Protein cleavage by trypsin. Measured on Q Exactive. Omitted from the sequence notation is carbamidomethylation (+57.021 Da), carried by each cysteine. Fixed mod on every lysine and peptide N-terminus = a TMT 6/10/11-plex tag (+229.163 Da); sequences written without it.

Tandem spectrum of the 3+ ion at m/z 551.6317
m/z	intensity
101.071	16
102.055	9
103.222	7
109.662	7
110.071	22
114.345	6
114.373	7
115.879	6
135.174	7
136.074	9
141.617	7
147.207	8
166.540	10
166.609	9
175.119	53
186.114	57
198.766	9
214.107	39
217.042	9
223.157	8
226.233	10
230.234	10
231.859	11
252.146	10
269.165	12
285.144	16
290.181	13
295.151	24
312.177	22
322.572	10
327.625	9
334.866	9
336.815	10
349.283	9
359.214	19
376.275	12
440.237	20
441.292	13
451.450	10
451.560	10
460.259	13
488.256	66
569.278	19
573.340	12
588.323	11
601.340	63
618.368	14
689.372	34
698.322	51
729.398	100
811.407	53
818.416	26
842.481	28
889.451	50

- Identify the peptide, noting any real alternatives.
  EQ(+0.98)LQLLEEQHR (secure, 99%)

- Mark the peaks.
  175.12 y1 +R, 312.18 y2 +H, 440.24 y3 +Q, 569.28 y4 +E, 285.14 y4++, 698.32 y5 +E, 811.41 y6 +L, 359.21 b1 +E, 488.26 b2 +Q(+0.98), 601.34 b3 +L, 729.40 b4 +Q, 842.48 b5 +L, 295.15 y2-NH3, 460.26 a2, 573.34 a3, 101.07 imm. Q, 102.06 imm. E, 110.07 imm. H

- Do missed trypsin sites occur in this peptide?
  None were missed.

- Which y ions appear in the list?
  y1, y2, y3, y4, y5 and y6.

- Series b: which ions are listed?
  b1, b2, b3, b4 and b5.